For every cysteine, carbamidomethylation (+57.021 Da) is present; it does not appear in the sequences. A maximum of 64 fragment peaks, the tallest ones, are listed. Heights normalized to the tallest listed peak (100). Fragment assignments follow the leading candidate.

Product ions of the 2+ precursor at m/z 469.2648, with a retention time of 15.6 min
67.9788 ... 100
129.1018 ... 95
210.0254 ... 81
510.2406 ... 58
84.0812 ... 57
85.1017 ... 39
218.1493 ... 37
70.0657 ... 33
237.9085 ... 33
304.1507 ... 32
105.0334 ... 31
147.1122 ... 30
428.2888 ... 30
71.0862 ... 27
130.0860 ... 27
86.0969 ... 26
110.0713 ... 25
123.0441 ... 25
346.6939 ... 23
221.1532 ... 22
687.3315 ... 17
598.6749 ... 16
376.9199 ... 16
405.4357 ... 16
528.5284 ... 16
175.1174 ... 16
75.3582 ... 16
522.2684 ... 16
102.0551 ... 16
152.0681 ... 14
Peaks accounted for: immonium P 70.0657 | immonium K-NH3 84.0812 | immonium L/I 86.0969 | immonium H 110.0713 | y1-H2O 129.1018 | y1-NH3 130.0860 | y1 147.1122 | y2 218.1493 | b5^2+ 304.1507 | y4 428.2888 | b4 510.2406
Assignment: TRHDPLAK, confident
PTMs: none; Precursor mass error: +1.0 ppm; Share of listed intensity explained: 45%; Cleavages seen: 4 of 7; Species: Homo sapiens; Measured neutral mass: 936.515 Da; Order not fixed by the main ion series: T1-D4

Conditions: The study's record names Homo sapiens and Mus musculus. The protease used was trypsin. The instrument in this experiment was Q Exactive.